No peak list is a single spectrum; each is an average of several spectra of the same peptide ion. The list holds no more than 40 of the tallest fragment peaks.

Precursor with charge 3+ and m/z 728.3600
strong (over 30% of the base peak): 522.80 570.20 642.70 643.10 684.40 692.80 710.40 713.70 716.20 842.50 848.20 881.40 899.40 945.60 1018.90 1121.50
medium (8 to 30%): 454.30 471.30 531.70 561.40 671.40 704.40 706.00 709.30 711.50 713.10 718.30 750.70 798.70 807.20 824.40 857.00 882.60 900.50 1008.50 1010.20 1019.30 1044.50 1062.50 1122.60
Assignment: AGDNIVSTSYLYGGTYNLFK (confidence 90%)
PTMs: none | Elemental formula: C100H147N23O32 | Backbone bonds with an ion: 10 of 19 | Species: Schizosaccharomyces pombe
Ions assigned: b18^2 945.60 | b11 1121.50 | y8 899.40 | b19^2 1018.90 | b12^2 642.70 | y12^2 713.70 | y7 842.50 | b6 570.20 | y5 684.40 | b5 471.30 | b11 iso1 1122.60 | b10 1008.50 | y15^2 857.00 | y9-H2O 1044.50 | b13^2 671.40 | y7-H2O 824.40 | y8 iso1 900.50 | y9^2 531.70 | b19-H2O^2 1010.20 | b5-NH3 454.30 | y12-H2O^2 704.40 | y9 1062.50 | b11^2 561.40 | b15^2 750.70

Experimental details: Sample from Schizosaccharomyces pombe. The spectra were recorded with CID fragmentation. Fragments were measured at unit resolution, so match them within 0.5 m/z.